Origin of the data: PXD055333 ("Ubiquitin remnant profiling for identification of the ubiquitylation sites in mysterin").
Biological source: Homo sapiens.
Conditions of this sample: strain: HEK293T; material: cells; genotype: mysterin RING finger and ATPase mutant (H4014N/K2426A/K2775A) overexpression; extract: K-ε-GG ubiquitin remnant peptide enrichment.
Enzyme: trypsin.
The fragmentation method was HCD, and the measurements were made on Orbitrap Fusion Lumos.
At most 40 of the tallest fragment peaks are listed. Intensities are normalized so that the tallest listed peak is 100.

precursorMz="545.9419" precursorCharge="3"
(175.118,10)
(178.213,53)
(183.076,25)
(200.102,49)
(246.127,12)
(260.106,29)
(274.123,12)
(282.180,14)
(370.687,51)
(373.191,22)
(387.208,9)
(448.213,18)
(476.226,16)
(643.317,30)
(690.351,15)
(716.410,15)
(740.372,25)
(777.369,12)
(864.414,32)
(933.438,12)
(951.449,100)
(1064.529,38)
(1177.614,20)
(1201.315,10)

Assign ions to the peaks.
175.118 (y1) | 183.076 (b2-17) | 200.102 (b2) | 246.127 (internal C(cam)L-28) | 260.106 (internal VC(cam)) | 274.123 (internal C(cam)L) | 373.191 (internal VC(cam)L) | 387.208 (internal C(cam)LI) | 448.213 (y4) | 476.226 (y8(2+)) | 690.351 (y5) | 864.414 (y7) | 933.438 (y8-18) | 951.449 (y8) | 1064.529 (y9) | 1177.614 (y10)

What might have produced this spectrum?
AQVC(cam)LISSSK(gg)SGER, 99%